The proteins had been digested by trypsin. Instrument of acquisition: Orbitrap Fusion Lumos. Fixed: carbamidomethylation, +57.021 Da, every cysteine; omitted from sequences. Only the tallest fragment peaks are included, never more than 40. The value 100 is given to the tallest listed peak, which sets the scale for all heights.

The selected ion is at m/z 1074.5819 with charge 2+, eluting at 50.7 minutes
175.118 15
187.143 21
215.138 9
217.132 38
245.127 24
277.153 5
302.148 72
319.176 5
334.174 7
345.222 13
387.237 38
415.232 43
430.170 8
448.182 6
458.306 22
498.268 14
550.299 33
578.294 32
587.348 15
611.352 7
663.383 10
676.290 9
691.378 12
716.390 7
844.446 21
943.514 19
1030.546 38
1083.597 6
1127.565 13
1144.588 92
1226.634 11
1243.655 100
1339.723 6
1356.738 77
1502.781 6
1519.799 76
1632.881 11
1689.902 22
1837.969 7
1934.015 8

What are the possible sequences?
- TLPFGLYIVNSVQEEIGLR - 0.99

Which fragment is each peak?
175.118 (y1) | 345.222 (y3) | 458.306 (y4) | 587.348 (y5) | 716.390 (y6) | 844.446 (y7) | 943.514 (y8) | 1030.546 (y9) | 1144.588 (y10) | 1243.655 (y11) | 1356.738 (y12) | 1519.799 (y13) | 1632.881 (y14) | 1689.902 (y15) | 1934.015 (y17) | 215.138 (b2) | 1127.565 (y10-NH3) | 1226.634 (y11-NH3) | 1339.723 (y12-NH3) | 1502.781 (y13-NH3) | 498.268 (b5-H2O) | 611.352 (b6-H2O) | 187.143 (a2) | 217.132 (int. PF-CO) | 245.127 (int. PF) | 277.153 (int. LY) | 302.148 (int. PFG) | 334.174 (int. GLY) | 415.232 (int. LPFG) | 578.294 (int. PFGLY) | 691.378 (int. PFGLYI)

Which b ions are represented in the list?
b2.

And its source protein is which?
Peptidase M42 family protein (Fjoh_2736, A5FGB4), residues 204 to 222.

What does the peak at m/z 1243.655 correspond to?
The ion at m/z 1243.655 is y11, corresponding to the last 11 residues (VNSVQEEIGLR), charge 1+.

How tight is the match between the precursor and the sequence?
Error -6.2 ppm vs. calculated m/z 1074.5886.